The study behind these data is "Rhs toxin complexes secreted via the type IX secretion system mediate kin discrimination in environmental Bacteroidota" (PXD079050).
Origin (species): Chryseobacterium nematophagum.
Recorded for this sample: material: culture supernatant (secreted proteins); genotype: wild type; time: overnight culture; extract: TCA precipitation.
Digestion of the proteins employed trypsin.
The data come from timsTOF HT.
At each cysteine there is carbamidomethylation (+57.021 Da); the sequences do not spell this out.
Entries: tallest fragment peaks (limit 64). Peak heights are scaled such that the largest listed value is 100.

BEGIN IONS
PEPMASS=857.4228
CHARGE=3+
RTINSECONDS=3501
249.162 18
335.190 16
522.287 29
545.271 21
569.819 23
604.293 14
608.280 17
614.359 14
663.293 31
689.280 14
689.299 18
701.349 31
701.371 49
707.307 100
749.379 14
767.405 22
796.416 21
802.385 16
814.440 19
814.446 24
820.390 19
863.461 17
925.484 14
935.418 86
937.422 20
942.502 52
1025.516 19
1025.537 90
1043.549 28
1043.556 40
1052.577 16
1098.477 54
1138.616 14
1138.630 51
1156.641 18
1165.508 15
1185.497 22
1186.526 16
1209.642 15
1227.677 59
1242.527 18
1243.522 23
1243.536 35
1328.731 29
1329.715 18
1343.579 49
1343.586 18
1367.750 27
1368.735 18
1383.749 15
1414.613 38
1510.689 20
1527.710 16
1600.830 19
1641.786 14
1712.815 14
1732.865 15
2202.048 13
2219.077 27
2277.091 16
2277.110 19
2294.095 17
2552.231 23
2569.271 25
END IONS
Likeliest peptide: YLGPNGVLQTLATGSYDIWAN(deam)TSK
Probability correct: 0.30
Alternative assignments: other (prob. 0.70)
Fragment annotation:
  1025.537 b(10)-H2O
  1227.677 b(12)
  942.502 b(9)
  1138.630 b(11)-H2O
  701.371 b(7)
  663.293 y(12)-H2O 2+
  1328.731 b(13)
  1043.549 b(10)
  1367.750 b(14)-H2O
  2219.077 b(21)-NH3
  814.446 b(8)
  545.271 b(5)
  1510.689 y(14)-NH3
  2277.110 y(22)-NH3
  1156.641 b(11)
  1343.586 y(12)
  1368.735 b(14)-NH3
  249.162 a(2)
  2294.095 y(22)
  1527.710 y(14)
  335.190 y(3)
  1209.642 b(12)-H2O
  1732.865 b(17)-H2O
  925.484 b(9)-NH3